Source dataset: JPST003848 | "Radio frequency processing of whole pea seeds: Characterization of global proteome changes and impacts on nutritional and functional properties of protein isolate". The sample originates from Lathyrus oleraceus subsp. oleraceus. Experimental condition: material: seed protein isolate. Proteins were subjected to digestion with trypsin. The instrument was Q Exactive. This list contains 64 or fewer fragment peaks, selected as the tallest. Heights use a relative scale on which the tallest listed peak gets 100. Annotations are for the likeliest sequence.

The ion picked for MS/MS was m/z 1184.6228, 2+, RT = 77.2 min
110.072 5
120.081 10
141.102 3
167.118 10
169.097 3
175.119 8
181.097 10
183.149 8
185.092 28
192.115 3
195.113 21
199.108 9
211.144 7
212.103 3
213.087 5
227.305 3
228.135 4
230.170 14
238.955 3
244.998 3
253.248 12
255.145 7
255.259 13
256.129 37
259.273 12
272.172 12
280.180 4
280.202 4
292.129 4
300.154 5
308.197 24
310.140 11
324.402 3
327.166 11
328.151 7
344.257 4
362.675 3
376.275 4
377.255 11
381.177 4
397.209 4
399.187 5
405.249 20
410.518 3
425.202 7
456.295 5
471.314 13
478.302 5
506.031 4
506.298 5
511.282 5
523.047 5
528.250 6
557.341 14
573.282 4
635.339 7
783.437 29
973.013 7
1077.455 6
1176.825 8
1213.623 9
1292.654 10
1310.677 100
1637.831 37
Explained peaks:
m/z 141.102: int. AP-CO
m/z 167.118: int. PP-CO
m/z 169.097: int. AP
m/z 175.119: y1
m/z 181.097: int. PT-H2O
m/z 183.149: int. PL-CO
m/z 185.092: b2
m/z 195.113: int. PP
m/z 199.108: int. PT
m/z 211.144: int. PL
m/z 228.135: a3
m/z 255.145: y2-NH3
m/z 256.129: b3
m/z 272.172: y2
m/z 300.154: int. PTT
m/z 308.197: int. PPL
m/z 310.140: int. PTE-H2O
m/z 327.166: b4
m/z 328.151: int. PTE
m/z 397.209: int. PPTT
m/z 399.187: int. PETA
m/z 405.249: int. PPPL
m/z 425.202: int. PTEP
m/z 456.295: y4
m/z 506.298: int. PPLPT
m/z 528.250: int. PPTTM
m/z 557.341: y5
m/z 635.339: int. PPLPTE
m/z 783.437: y7
m/z 973.013: y18^2+
m/z 1213.623: y11
m/z 1310.677: y12
m/z 1637.831: y15
Best match: [+42.0106]-AAAAPPPLPTEPPTTMPETALPR
Match confidence: 90%
Modified residues: acetylation on the N-terminus
Precursor error: +7.0 ppm
Explained intensity: 72%
Bond coverage: 12 of 22
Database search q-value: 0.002
Organism: Pisum sativum
Order not fixed by the main ion series: A1-A2, P6-L8, P9-E11, P13-M16, P17-E18, A20-L21